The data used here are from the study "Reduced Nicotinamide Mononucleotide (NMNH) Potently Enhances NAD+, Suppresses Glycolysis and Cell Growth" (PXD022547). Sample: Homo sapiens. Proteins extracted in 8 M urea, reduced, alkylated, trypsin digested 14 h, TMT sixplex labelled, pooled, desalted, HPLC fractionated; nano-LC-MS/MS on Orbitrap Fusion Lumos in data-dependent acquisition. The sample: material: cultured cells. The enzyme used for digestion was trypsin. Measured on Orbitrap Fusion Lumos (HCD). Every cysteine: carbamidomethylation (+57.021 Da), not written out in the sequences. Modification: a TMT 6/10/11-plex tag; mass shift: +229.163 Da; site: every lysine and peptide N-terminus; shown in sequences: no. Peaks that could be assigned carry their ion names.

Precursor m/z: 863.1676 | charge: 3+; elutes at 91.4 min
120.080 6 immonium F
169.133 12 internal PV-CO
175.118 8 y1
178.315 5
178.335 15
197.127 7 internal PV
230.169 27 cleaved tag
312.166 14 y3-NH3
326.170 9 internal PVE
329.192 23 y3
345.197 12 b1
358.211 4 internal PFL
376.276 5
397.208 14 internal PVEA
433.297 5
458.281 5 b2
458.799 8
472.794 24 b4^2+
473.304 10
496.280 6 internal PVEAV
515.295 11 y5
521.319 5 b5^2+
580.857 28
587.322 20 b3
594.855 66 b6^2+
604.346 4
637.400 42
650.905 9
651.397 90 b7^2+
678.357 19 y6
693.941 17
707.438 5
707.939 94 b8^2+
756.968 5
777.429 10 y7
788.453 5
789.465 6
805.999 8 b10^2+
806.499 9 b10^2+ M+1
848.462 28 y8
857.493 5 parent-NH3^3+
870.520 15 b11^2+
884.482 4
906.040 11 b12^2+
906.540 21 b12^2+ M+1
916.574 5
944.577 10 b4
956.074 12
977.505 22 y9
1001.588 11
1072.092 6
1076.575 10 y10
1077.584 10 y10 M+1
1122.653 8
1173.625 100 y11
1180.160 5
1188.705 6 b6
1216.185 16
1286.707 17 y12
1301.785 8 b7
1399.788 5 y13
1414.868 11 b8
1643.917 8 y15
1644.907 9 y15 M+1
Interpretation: DLEKPFLLPVEAVYSVPGR 0.99
Modified residues: only the fixed ones
Calculated monoisotopic mass: 2586.4827 Da
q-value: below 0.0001
Protein match: Elongation factor Tu, mitochondrial (TUFM, P49411)
Observed mass: 2586.481 Da
Residues the ladder does not order: S15-V16, P17-G18